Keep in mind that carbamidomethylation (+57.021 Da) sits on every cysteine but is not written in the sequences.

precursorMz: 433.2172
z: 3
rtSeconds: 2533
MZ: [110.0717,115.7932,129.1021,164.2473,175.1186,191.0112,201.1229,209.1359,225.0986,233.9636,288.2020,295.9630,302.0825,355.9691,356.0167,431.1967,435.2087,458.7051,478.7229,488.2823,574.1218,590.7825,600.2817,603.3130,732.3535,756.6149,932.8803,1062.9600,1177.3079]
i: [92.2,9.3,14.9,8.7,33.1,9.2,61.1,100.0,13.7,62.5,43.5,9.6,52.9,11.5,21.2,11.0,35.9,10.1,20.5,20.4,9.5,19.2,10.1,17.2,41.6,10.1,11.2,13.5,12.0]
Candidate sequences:
#1 VELSHQ[+0.9840]DAELR (0.99)
Mods: deamidation on Q6
Chemical formula: C54H88N16O21
Monoisotopic mass: 1296.6310 Da
Precursor error: -0.9 ppm
Share of listed intensity explained: 51%
Bond coverage: 7 of 10
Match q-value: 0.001
Assignments:
* 110.07 = H immonium
* 175.12 = y1
* 201.12 = a2
* 225.10 = int(SH)
* 288.20 = y2
* 435.21 = y7^2
* 478.72 = y8^2
* 488.28 = y4
* 590.78 = y10-H2O^2
* 603.31 = y5
* 732.35 = y6

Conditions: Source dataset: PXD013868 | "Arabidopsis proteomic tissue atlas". The biological source of the sample is Arabidopsis thaliana. Recorded for this sample: strain: Columbia-0; genotype: wild type. The proteins underwent trypsin digestion. Spectra were recorded on Q Exactive HF using HCD fragmentation.